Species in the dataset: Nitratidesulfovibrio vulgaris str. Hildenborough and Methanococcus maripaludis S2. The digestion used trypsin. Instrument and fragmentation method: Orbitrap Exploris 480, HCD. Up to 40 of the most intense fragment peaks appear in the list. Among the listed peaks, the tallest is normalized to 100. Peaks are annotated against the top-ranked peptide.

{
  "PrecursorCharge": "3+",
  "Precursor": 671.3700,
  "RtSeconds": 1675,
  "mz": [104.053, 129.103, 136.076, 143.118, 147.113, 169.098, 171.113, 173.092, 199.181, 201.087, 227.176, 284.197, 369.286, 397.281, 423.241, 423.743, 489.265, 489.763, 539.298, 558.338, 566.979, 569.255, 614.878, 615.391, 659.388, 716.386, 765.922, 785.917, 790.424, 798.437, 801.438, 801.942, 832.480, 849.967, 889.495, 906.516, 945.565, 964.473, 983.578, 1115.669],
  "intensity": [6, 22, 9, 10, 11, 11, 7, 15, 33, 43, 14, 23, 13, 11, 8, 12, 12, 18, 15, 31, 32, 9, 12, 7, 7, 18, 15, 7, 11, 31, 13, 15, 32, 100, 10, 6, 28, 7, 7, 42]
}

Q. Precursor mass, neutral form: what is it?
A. Applying (m/z − 1.00728) × 3 yields 2011.088 Da.

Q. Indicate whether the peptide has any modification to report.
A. No modification to report.

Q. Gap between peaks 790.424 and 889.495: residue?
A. The interval measures 99.071 and matches valine (V), residue mass 99.068.

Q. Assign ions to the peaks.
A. 104.053 Imm-M, 129.103 y1-H2O, 147.113 y1, 173.092 a2, 201.087 b2, 566.979 y16+++, 569.255 int. PAVGED, 659.388 y6, 716.386 y13++, 765.922 y14++, 790.424 y7, 801.438 y15++, 801.942 y15++ isotope, 849.967 y16++, 889.495 y8, 906.516 y17++

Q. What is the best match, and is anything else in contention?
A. AEIPAVGEDIKVMGLREGK (confidence 0.99)
Further peaks fit a co-eluting peptide: LIGLITEKDIVK, charge 2, m/z 671.42; its peaks: 227.176 b2, 284.197 b3, 397.281 b4, 832.480 y7, 945.565 y8, 983.578 b9, 1115.669 y10